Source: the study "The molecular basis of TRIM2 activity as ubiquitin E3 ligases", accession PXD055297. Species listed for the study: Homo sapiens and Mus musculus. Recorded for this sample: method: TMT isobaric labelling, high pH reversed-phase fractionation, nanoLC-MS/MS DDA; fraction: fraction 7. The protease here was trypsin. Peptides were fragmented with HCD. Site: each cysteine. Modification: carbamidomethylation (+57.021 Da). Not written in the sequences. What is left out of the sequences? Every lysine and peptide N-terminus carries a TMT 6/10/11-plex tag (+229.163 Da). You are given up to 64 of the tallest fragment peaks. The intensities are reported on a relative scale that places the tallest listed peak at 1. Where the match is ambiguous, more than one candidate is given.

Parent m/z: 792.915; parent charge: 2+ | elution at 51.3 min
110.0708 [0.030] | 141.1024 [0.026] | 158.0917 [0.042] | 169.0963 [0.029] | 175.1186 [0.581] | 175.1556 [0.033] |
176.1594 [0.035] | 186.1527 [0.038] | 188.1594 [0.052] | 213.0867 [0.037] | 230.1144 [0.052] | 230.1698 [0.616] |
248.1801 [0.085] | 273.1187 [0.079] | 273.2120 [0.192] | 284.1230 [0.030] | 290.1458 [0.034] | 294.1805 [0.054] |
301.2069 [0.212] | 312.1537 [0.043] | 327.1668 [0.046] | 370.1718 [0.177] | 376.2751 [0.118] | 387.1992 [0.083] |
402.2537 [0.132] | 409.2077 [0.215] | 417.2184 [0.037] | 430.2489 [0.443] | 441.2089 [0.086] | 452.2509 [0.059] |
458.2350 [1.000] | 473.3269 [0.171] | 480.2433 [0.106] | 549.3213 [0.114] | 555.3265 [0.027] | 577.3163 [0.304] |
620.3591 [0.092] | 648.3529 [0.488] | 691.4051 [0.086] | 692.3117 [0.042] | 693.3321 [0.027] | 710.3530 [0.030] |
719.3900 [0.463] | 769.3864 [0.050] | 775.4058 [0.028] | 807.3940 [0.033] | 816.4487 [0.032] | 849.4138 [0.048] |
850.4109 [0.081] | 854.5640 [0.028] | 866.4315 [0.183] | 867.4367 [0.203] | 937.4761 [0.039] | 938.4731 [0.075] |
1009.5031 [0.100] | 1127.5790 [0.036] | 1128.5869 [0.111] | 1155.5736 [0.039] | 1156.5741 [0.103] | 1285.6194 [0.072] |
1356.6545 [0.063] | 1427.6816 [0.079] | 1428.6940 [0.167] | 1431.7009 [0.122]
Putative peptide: AEFAAPPVDAPDR 99%
Modified residues: only the fixed ones; Calculated mass: 1583.8147 Da; Cleavages seen: 10 of 12; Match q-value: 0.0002; Protein's organism: Mus musculus
Annotation:
* 141.1024 = AP-CO internal
* 158.0917 = y1-NH3
* 169.0963 = AP internal
* 175.1186 = y1
* 213.0867 = PD internal
* 230.1698 = whole tag
* 273.1187 = y2-NH3
* 273.2120 = a1
* 284.1230 = DAP internal
* 290.1458 = y2
* 294.1805 = PPV internal
* 301.2069 = b1
* 312.1537 = PVD internal
* 370.1718 = y3-NH3
* 387.1992 = y3
* 402.2537 = a2
* 409.2077 = PPVD internal
* 430.2489 = b2
* 441.2089 = y4-NH3
* 458.2350 = y4
* 480.2433 = PPVDA internal
* 549.3213 = a3
* 577.3163 = b3
* 620.3591 = a4
* 648.3529 = b4
* 719.3900 = b5
* 769.3864 = y7
* 816.4487 = b6
* 849.4138 = y8-NH3
* 866.4315 = y8
* 867.4367 = y8 iso1
* 937.4761 = y9
* 1127.5790 = b9
* 1155.5736 = y11